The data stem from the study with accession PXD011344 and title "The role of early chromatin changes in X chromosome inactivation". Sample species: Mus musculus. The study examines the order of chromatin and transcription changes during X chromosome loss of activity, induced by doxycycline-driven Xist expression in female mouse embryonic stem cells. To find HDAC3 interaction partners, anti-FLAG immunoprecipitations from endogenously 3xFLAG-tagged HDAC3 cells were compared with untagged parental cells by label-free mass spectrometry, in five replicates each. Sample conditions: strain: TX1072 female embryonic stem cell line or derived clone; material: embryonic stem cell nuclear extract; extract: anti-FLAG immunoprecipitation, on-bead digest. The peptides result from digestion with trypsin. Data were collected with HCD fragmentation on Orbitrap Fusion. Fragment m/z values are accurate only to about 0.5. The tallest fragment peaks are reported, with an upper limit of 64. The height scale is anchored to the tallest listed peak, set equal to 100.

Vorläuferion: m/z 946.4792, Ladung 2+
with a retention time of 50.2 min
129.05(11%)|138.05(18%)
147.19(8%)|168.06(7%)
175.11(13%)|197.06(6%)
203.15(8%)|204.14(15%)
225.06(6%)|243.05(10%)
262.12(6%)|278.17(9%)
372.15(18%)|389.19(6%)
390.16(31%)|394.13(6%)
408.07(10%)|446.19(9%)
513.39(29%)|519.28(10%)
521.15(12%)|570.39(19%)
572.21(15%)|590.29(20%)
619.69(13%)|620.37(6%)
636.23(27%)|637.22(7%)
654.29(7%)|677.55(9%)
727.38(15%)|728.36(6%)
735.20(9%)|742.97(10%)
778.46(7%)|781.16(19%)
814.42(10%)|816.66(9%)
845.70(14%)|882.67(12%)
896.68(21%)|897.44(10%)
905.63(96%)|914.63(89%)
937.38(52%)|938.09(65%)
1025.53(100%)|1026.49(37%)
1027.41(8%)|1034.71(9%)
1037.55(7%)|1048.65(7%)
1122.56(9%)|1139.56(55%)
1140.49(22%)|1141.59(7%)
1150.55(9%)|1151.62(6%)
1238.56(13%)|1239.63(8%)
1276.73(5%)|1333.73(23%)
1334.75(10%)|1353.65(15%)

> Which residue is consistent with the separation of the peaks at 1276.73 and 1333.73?
Subtraction gives 57.00, which matches the residue mass of glycine (G) (57.02).

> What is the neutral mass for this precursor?
1890.944 Da, which is the difference m/z − 1.00728 multiplied by 2.

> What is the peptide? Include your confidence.
AMENIGELKKEIEEMK, 99%

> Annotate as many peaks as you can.
y1-18 (129.05), y1 (147.19), a2 (175.11), b2 (203.15), y2 (278.17), y3-18 (389.19), y3-17 (390.16), b4 (446.19), y4-17 (519.28), b7-18 (727.38), y6 (778.46), y13^2 (781.16), y14^2 (845.70), parent-18^2 (937.38), y8 (1034.71), y10 (1276.73), y11 (1333.73), y11+i (1334.75)

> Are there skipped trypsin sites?
Cleavage did not occur after K9 and K10; the total is 2.

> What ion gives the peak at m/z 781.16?
The peak at m/z 781.16 is assigned to y13^2, which represents the last 13 residues (NIGELKKEIEEMK), charge 2+.

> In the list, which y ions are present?
y1, y2, y6, y8, y10, y11, y13 and y14.